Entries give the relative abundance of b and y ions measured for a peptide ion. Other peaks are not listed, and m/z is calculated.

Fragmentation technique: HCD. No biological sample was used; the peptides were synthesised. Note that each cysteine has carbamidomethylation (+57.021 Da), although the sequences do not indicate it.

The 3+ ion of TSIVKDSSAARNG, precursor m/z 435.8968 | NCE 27
189.087 377 b2
244.632 35 y5^2
302.171 43 b3
346.183 54 y3
417.220 363 y4
453.225 683 y9^2
488.258 334 y5
502.760 811 y10^2
559.302 999 y11^2
575.290 186 y6
602.818 834 y12^2
662.322 207 y7
777.349 601 y8
905.444 263 y9
1004.512 64 y10

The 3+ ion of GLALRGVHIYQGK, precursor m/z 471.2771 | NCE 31
147.113 254 y1
171.113 231 b2
204.134 185 y2
242.150 45 b3
332.193 106 y3
373.203 210 y6^2
402.746 603 b8^2
459.288 169 b9^2
495.256 364 y4
529.299 32 y9^2
540.819 82 b10^2
568.357 51 b6
585.841 178 y10^2
604.849 112 b11^2
608.340 288 y5
621.359 999 y11^2
667.425 265 b7
745.399 91 y6
804.484 163 b8
844.468 38 y7
917.568 46 b9

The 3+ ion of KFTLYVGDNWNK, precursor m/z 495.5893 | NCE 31
147.113 65 y1
261.156 171 y2
276.171 55 b2
367.167 16 y6^2
377.218 52 b3
416.701 52 y7^2
447.235 89 y3
490.302 401 b4
561.278 205 y4
653.366 738 b5
676.305 151 y5
733.326 999 y6
752.434 45 b6
832.395 185 y7
924.483 12 b8
1038.526 13 b9

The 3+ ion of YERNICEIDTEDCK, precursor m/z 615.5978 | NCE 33
147.113 81 y1
282.132 24 b4^2
293.113 58 b2
307.143 839 y2
326.634 25 y5^2
338.674 70 b5^2
418.690 70 b6^2
422.170 321 y3
440.689 6 y7^2
449.214 73 b3
483.211 111 b7^2
539.753 8 b8^2
551.213 196 y4
563.257 336 b4
585.226 5 y9^2
652.261 528 y5
676.341 499 b5
767.288 999 y6
776.840 64 y12^2
836.372 205 b6
841.361 41 y13^2
880.372 309 y7
965.415 765 b7
1009.414 153 y8
1078.499 39 b8
1169.445 39 y9
1193.526 43 b9